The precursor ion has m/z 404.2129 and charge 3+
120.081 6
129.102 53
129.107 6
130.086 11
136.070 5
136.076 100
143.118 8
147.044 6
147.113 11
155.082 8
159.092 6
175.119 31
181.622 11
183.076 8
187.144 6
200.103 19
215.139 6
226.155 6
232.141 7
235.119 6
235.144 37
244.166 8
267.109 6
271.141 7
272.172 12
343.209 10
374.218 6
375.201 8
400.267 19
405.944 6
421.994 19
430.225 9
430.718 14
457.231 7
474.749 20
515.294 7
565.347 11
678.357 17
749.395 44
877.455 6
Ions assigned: 175.12 [y1], 272.17 [y2], 400.27 [y3], 515.29 [y4], 678.36 [y5], 749.40 [y6], 375.20 [y6²⁺], 877.46 [y7], 474.75 [y8²⁺], 430.23 [y7-H2O²⁺], 430.72 [y7-NH3²⁺], 235.14 [a2], 200.10 [AQ internal], 226.16 [KP internal], 271.14 [AQA internal], 136.08 [Y immonium]
Call: YVAQAYDKPR (confidence 99%)
Mods: none; Chemical formula: C55H83N15O16; Error: +2.2 ppm; Intensity explained: 60%; Cleavages seen: 8 of 9; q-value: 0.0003; Neutral mass: 1209.617 Da

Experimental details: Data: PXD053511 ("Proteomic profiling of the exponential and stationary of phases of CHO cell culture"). Source species: Cricetulus griseus. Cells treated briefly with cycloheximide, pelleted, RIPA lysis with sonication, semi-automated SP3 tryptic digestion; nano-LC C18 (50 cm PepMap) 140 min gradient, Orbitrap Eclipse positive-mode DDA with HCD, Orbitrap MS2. Sample conditions: strain: CHO-K1GS (non-antibody producing); material: cell pellet; medium: CD FortiCHO with 4 mM L-glutamine; treatment: cycloheximide before harvest; dose: 100 µg/ml for 5 min; time: 96 h (exponential phase). enzyme=trypsin. Measured on Orbitrap Eclipse (HCD).